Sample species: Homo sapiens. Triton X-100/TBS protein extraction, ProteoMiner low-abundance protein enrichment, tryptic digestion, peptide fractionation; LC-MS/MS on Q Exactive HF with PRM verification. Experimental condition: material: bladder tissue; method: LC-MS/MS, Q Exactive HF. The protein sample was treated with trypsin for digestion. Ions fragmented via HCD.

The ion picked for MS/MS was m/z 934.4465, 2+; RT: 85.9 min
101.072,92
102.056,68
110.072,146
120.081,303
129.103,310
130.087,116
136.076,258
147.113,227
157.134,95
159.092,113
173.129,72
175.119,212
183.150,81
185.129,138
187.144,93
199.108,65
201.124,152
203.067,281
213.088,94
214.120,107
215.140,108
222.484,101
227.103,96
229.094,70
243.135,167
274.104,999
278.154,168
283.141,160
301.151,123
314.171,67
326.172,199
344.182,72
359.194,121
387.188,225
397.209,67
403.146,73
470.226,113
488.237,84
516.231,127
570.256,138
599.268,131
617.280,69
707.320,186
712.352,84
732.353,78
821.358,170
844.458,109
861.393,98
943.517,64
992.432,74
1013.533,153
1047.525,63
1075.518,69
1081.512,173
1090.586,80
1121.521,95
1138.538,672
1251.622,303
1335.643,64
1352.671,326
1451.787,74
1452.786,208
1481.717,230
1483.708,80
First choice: SDALETLGFLNHYQ(deam)MK, very strong, 99%
Modified residues: deamidation on Q14; Chemical formula: C83H126N20O27S; Calculated mass: 1866.8822 Da; Share of listed intensity explained: 72%; Source protein: Heterogeneous nuclear ribonucleoprotein L (HNRNPL, P14866); Species: Homo sapiens; Residues whose order the peaks leave open: S1-D2, F9-L10, Y13-Q14
Interpreted peaks:
- Imm-E, 102.056
- Imm-H, 110.072
- Imm-F, 120.081
- y1-H2O, 129.103
- y1-NH3, 130.087
- Imm-Y, 136.076
- y1, 147.113
- AL-CO internal, 157.134
- AL internal, 185.129
- TL-CO internal, 187.144
- b2, 203.067
- TL internal, 215.140
- LE internal, 243.135
- b3, 274.104
- y2, 278.154
- ALE internal, 314.171
- LET-H2O internal, 326.172
- LET internal, 344.182
- a4, 359.194
- b4, 387.188
- a5, 488.237
- b5, 516.231
- y4, 570.256
- b6-H2O, 599.268
- b6, 617.280
- y5, 707.320
- b7-H2O, 712.352
- y12-H2O 2+, 732.353
- y6, 821.358
- b15 2+, 861.393
- y8, 1081.512
- y9-NH3, 1121.521
- y9, 1138.538
- y10, 1251.622
- y11-NH3, 1335.643
- y11, 1352.671
- y12, 1481.717